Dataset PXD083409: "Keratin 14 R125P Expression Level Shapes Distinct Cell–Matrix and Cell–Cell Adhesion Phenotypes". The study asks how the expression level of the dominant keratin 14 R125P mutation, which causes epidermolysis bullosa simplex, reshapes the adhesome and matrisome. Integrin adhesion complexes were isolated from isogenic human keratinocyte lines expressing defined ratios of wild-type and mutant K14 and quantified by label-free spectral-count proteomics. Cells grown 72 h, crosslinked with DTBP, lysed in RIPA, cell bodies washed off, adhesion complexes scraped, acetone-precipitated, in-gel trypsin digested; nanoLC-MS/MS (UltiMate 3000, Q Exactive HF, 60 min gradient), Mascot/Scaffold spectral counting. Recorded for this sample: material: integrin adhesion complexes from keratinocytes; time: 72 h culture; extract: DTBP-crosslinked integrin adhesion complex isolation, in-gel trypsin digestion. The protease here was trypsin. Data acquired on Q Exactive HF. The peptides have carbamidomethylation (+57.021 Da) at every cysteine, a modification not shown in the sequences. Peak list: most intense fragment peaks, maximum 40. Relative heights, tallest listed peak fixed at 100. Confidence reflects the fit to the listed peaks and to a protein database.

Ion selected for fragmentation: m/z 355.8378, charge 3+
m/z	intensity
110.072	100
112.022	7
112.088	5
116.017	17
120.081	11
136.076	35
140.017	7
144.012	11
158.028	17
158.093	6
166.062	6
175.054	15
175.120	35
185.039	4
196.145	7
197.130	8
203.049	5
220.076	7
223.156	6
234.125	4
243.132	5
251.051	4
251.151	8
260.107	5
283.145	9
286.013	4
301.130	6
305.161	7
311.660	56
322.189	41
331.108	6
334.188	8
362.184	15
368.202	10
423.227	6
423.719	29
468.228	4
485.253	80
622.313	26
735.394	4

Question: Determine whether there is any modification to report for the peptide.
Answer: Yes, acetylation on the N-terminus.

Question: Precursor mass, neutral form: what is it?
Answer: The calculation (m/z − 1.00728) × 3 returns 1064.492 Da.

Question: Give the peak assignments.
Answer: 175.120: y1 | 322.189: y2 | 485.253: y3 | 243.132: y3^2 | 622.313: y4 | 311.660: y4^2 | 735.394: y5 | 368.202: y5^2 | 203.049: b1 | 331.108: b2 | 158.093: y1-NH3 | 305.161: y2-NH3 | 468.228: y3-NH3 | 423.719: y6-NH3^2 | 175.054: a1 | 223.156: internal LH-CO | 251.151: internal LH | 301.130: internal HY | 110.072: immonium H | 112.088: immonium R-NH3 | 120.081: immonium F | 136.076: immonium Y

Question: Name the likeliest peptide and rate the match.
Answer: [Acetyl]-CQLHYFR
Confidence in the match: 90%

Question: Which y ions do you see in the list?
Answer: y1, y2, y3, y4 and y5.